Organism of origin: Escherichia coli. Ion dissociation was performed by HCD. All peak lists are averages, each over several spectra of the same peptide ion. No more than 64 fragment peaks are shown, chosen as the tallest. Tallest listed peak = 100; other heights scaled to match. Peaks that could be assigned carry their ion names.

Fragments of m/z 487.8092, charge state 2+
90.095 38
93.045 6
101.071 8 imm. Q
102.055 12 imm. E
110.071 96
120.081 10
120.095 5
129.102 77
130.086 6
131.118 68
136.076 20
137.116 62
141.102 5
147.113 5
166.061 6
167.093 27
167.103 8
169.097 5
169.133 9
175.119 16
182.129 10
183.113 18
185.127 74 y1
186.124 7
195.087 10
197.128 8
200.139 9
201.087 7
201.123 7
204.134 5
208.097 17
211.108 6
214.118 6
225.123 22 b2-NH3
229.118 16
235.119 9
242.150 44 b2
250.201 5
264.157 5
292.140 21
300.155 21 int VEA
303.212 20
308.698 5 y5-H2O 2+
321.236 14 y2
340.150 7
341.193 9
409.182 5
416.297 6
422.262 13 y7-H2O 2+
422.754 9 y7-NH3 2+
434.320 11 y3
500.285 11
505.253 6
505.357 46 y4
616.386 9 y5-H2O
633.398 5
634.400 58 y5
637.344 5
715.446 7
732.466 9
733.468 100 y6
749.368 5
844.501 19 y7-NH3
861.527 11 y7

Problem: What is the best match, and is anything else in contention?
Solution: LQVEAIK(+8.01)R(+10.01)
Posterior probability: 99%
Lower-ranked matches: -

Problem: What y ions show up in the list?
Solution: y1, y2, y3, y4, y5, y6 and y7.

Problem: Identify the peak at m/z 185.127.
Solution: The m/z 185.127 peak is y1, meaning the last residue (R), charge 1+.

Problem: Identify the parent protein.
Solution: Aspartate carbamoyltransferase regulatory chain (pyrI, P0A7F3), residues 7 to 14.

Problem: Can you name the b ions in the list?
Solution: b2.